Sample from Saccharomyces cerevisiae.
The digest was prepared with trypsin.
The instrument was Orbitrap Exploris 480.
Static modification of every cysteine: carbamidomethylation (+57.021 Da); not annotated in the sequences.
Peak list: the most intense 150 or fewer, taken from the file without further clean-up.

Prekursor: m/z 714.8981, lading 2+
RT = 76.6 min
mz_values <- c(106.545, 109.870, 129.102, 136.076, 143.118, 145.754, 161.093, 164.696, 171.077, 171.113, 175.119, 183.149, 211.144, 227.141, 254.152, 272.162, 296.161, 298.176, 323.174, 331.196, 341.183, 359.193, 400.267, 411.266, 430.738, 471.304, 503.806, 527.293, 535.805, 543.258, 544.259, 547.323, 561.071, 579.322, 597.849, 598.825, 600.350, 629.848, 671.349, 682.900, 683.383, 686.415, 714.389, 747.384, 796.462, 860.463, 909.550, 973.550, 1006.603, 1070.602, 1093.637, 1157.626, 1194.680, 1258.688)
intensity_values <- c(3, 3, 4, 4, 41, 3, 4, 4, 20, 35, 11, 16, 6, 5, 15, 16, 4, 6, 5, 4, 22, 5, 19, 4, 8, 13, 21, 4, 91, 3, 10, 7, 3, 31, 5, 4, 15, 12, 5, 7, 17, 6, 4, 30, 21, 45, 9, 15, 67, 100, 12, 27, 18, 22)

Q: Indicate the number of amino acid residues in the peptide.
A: Its length is 13 residues.

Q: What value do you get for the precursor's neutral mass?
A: Subtract 1.00728 from the m/z and multiply the result by 2: 1427.782 Da.

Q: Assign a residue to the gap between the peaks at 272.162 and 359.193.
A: The interval measures 87.031 and matches serine (S), residue mass 87.032.

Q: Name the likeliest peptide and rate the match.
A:
#1 GITSPILM[Oxidation]EAPKR, 99%

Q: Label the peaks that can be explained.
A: 143.118 is a2; 171.113 is b2; 175.119 is y1; 183.149 is int(PI-CO); 211.144 is int(PI); 254.152 is b3-H2O; 272.162 is b3; 298.176 is int(SPI); 331.196 is a4; 341.183 is b4-H2O; 359.193 is b4; 400.267 is y3; 430.738 is y7++; 471.304 is y4; 503.806 is y9-CH4SO++; 527.293 is y9-NH3++; 535.805 is y9++; 547.323 is y10-CH4SO++; 579.322 is y10++; 597.849 is y11-CH4SO++; 600.350 is y5; 629.848 is y11++; 682.900 is parent-CH4SO++; 683.383 is y6-CH4SO; 747.384 is y6; 860.463 is y7; 909.550 is y8-CH4SO; 973.550 is y8; 1006.603 is y9-CH4SO; 1070.602 is y9; 1093.637 is y10-CH4SO; 1157.626 is y10; 1194.680 is y11-CH4SO; 1258.688 is y11

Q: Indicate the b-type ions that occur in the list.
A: b2, b3 and b4.

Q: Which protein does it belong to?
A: Mitochondrial 2-oxodicarboxylate carrier 1 (ODC1, Q03028), residues 83 to 95.

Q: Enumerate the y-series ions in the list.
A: y1, y3, y4, y5, y6, y7, y8, y9, y10 and y11.